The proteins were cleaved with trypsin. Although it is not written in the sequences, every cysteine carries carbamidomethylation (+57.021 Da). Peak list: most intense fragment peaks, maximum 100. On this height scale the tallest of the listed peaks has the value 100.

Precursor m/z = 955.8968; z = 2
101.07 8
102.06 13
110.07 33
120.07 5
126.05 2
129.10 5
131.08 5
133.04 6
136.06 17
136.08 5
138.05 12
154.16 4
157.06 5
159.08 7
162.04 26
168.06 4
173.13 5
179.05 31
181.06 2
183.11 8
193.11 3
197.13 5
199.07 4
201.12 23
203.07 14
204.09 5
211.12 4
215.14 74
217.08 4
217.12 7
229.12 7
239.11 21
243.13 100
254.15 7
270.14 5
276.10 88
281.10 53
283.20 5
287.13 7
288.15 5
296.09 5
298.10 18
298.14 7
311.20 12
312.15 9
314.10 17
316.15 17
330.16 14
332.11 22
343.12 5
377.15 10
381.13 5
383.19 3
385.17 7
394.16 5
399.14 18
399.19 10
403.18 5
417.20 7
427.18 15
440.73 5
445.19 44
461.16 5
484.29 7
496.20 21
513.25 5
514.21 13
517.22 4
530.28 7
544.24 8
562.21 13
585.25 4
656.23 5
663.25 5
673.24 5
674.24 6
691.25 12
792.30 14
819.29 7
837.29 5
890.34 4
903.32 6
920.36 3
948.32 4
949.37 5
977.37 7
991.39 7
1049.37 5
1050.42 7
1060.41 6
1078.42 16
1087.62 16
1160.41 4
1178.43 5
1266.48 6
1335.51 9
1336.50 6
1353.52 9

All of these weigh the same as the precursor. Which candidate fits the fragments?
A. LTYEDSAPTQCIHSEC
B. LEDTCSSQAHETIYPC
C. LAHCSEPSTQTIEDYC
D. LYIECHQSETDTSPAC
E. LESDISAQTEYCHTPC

E, LESDISAQTEYCHTPC.

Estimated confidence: confident, 99%
Peak assignments:
mz,ion
101.07,imm Q
102.06,imm E
110.07,imm H
131.08,int(SA-CO)
133.04,imm C(cam)
136.08,imm Y
159.08,int(SA)
173.13,int(IS-CO)
179.05,y1
183.11,int(IS-H2O)
199.07,int(ES-H2O)
201.12,int(IS)
203.07,int(SD)
211.12,int(HT-CO)
215.14,a2
217.08,int(ES)
229.12,int(DI)
239.11,int(HT)
243.13,b2
276.10,y2
287.13,int(SAQ)
298.10,int(CH)
298.14,int(SDI-H2O)
312.15,b3-H2O
314.10,int(ESD-H2O)
316.15,int(SDI)
330.16,b3
332.11,int(ESD)
377.15,y3
381.13,int(CHT-H2O)
394.16,int(TEY)
399.14,int(CHT)
403.18,int(SDIS)
417.20,a4
427.18,b4-H2O
445.19,b4
461.16,int(YCH)
496.20,y4-H2O
514.21,y4
562.21,int(YCHT)
656.23,y5-H2O
674.24,y5
819.29,y6-H2O
837.29,y6
890.34,y15-H2O^2
948.32,y7-H2O
1049.37,y8-H2O
1178.43,y9-NH3
1266.48,y10
1335.51,y11-H2O
1336.50,y11-NH3
1353.52,y11